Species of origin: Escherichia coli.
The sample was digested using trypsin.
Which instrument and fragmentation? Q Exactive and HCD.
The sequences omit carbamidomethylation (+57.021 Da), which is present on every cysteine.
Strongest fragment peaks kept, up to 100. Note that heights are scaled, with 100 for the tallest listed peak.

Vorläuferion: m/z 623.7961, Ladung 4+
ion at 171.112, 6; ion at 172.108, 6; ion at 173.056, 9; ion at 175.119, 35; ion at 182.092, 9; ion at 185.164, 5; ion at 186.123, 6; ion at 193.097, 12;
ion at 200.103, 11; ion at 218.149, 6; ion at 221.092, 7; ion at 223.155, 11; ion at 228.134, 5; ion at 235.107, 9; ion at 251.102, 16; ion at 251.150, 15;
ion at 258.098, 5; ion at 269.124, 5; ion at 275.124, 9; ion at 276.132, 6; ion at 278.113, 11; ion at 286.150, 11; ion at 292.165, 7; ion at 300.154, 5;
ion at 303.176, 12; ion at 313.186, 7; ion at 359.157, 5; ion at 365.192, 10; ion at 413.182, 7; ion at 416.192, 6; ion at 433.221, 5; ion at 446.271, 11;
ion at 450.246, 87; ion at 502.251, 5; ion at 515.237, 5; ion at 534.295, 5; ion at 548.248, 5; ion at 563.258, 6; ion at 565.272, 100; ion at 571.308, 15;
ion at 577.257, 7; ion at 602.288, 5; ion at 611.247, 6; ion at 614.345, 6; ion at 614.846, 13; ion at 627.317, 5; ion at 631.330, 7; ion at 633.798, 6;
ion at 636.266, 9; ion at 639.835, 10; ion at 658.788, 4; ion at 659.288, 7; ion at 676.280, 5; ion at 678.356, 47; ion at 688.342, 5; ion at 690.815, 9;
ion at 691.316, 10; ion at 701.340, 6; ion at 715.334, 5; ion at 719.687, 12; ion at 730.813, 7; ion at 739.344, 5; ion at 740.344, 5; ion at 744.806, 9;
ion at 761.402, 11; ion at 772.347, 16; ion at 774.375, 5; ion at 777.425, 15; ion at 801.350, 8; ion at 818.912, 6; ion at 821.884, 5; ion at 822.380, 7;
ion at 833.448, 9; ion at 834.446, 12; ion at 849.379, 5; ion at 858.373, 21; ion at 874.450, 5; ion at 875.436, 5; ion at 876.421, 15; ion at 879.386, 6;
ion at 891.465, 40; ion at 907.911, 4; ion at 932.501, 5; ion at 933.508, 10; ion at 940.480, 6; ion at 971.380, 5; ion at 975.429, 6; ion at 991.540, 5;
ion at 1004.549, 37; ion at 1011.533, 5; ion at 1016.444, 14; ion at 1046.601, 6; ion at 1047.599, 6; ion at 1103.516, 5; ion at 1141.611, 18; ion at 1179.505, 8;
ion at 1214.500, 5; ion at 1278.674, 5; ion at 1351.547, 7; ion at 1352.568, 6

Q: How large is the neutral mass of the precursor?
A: First m/z − 1.00728, then × 4: 2491.155 Da.

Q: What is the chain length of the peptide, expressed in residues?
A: Residues: 22.

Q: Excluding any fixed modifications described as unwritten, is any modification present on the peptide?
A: No, none.

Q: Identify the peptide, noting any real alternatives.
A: GDYGGYKDDSGVHHLNVLDFQR
Posterior probability: 99%
Other contenders: none

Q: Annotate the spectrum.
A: 173.056 b(2); 175.119 y(1); 193.097 int(YG-28); 221.092 int(YG); 223.155 int(HL-28); 228.134 int(LN); 251.150 int(HL); 275.124 int(HH); 276.132 int(FQ); 278.113 int(YGG); 286.150 y(2)-17; 292.165 int(YK); 303.176 y(2); 359.157 int(KDD); 365.192 int(HLN); 433.221 y(3)-17; 450.246 y(3); 502.251 int(HHLN); 548.248 y(4)-17; 565.272 y(4); 571.308 y(9)^2; 627.317 y(16)^3; 631.330 y(10)-17^2; 639.835 y(10)^2; 676.280 b(13)^2; 678.356 y(5); 719.687 y(19)^3; 744.806 b(14)^2; 761.402 y(13)^2; 777.425 y(6); 801.350 b(15)^2; 818.912 y(14)^2; 849.379 b(16)-18^2; 858.373 b(16)^2; 874.450 y(7)-17; 876.421 y(15)^2; 891.465 y(7); 907.911 b(17)^2; 940.480 y(16)^2; 971.380 b(9); 1004.549 y(8); 1141.611 y(9); 1214.500 b(12); 1278.674 y(10); 1351.547 b(13)

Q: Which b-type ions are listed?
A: b2, b9, b12, b13, b14, b15, b16 and b17.

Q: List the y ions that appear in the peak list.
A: y1, y2, y3, y4, y5, y6, y7, y8, y9, y10, y13, y14, y15, y16 and y19.

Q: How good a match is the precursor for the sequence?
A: By calculation the m/z is 623.7952, which means an error of +1.5 ppm.

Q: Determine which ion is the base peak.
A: The ion at m/z 565.272 is y(4), corresponding to the last 4 residues (DFQR), charge 1+.